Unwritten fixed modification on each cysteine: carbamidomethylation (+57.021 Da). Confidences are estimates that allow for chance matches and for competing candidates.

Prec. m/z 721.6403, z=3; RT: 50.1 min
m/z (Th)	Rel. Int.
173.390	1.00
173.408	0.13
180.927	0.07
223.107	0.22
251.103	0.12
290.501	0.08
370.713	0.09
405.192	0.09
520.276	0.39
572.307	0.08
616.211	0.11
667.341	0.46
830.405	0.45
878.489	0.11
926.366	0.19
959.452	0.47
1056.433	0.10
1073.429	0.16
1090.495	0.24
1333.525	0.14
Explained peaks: 520.276 = y6, 667.341 = y7, 830.405 = y8, 959.452 = y9, 1090.495 = y10, 251.103 = b2, 926.366 = b8, 1073.429 = b9, 1333.525 = b11, 223.107 = a2
Best candidate: SYEGLTCDFMEYFTSAGGK 90%
Error: +0.8 ppm
Matched intensity: 61%
Backbone bonds with an ion: 7 of 18
Termini: one end was not made by the enzyme

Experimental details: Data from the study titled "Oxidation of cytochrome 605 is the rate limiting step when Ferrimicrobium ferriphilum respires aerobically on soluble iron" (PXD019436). Derived from Ferrimicrobium acidiphilum DSM 19497. Conditions of this sample: run type: fraction series; strain: DSM 19497; material: cells; fraction: basic reverse phase fraction 02. Digestion: trypsin. Instrument and fragmentation method: Orbitrap Fusion, HCD.